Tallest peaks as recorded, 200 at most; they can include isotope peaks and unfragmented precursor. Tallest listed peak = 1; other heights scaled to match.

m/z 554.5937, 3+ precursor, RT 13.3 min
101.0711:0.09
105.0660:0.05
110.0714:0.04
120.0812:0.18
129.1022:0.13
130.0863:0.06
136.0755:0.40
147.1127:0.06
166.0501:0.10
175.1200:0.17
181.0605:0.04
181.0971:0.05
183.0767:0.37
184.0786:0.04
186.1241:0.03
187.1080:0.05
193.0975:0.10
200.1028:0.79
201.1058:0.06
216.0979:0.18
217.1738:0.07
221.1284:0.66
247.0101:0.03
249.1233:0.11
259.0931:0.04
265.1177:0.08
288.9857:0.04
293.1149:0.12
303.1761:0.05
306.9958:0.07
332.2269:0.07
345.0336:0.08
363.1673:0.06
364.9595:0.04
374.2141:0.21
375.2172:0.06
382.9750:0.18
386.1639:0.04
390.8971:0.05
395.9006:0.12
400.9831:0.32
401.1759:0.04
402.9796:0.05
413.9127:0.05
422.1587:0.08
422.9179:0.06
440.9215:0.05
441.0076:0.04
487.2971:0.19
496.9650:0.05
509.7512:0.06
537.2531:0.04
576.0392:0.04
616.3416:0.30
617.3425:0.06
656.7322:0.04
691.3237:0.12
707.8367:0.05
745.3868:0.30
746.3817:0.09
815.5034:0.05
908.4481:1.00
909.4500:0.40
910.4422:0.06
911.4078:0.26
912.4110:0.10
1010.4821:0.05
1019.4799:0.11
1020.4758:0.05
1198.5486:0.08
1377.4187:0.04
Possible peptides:
#1 TFSQSTVGYDEDGKK (confidence 0.99)
Mass error: +0.7 ppm
Explained intensity: 25%
Bonds covered: 7 of 14
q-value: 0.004
Protein match: Glycerol-3-phosphate dehydrogenase [NAD(+)] (H312_01191, A0A059F2H4)
Position in protein: 155-169
Protein's organism: Anncaliia algerae
Measured neutral mass: 1660.759 Da
Explained peaks: a2 = 221.1284; imm. Y = 136.0755; y8 = 911.4078; imm. F = 120.0812; y1-H2O = 129.1022; y6 = 691.3237; b2 = 249.1233; y8 isotope = 912.4110; imm. Q = 101.0711; y11 = 1198.5486; y3 = 332.2269; y1 = 147.1127; y1-NH3 = 130.0863; y9 = 1010.4821
Further peaks fit a co-eluting peptide: AQYEEIAQR, charge 2, m/z 554.28; its peaks: y1 = 175.1200; b2 = 200.1028; y2 = 303.1761; b3 = 363.1673; y3 = 374.2141; y4 = 487.2971; y5 = 616.3416; y6 = 745.3868; y7 = 908.4481

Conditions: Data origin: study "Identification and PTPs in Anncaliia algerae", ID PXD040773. Sample source (organism): Anncaliia algerae. Conditions of this sample: material: purified polar tubes from germinated spores; extract: total extract: 2.5% SDS with 100 mM DTT. Digestion of the proteins employed trypsin. Acquisition details: instrument Q Exactive HF, fragmentation HCD.